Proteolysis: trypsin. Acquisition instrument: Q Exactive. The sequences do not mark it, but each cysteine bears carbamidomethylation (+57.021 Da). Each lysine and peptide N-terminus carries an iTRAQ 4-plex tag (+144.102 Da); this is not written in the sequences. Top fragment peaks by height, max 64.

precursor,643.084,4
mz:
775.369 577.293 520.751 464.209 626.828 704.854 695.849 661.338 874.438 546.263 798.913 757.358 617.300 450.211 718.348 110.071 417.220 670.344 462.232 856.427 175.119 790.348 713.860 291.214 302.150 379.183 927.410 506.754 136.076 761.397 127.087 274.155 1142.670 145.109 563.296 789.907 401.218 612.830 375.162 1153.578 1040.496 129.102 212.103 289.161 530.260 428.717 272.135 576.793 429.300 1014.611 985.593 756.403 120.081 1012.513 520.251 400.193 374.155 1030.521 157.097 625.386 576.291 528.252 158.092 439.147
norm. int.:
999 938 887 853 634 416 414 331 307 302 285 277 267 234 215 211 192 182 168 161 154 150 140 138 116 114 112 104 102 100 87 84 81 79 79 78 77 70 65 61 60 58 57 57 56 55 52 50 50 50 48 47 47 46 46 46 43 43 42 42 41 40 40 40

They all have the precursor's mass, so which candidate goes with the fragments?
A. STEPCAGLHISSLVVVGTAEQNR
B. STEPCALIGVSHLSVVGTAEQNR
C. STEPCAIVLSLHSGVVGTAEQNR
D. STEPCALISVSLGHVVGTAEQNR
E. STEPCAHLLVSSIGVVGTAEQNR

Option E. Matched fragment ions of the b and y series: 11 for A, 11 for B, 12 for C, 11 for D and 21 for E.

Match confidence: 0.99
Assignments: 775.369 y7+ | 577.293 b9++ | 520.751 b8++ | 464.209 b7++ | 626.828 b10++ | 704.854 b12-H2O++ | 661.338 b11-H2O++ | 874.438 y8+ | 546.263 y4+ | 798.913 b14++ | 757.358 y7-H2O+ | 617.300 y5+ | 718.348 y6+ | 110.071 H immonium | 417.220 y3+ | 670.344 b11++ | 462.232 b3+ | 856.427 y8-H2O+ | 175.119 y1+ | 790.348 b6+ | 713.860 b12++ | 379.183 y7-H2O++ | 927.410 b7+ | 761.397 b13-H2O++ | 145.109 tag ion | 789.907 b14-H2O++ | 1153.578 b9+ | 1040.496 b8+ | 129.102 int GV-CO | 289.161 y2+ | 428.717 y8-H2O++ | 272.135 y2-NH3+ | 1012.513 y10-H2O+ | 400.193 y3-NH3+ | 1030.521 y10+ | 157.097 int GV | 528.252 y4-H2O+ | 158.092 y1-NH3+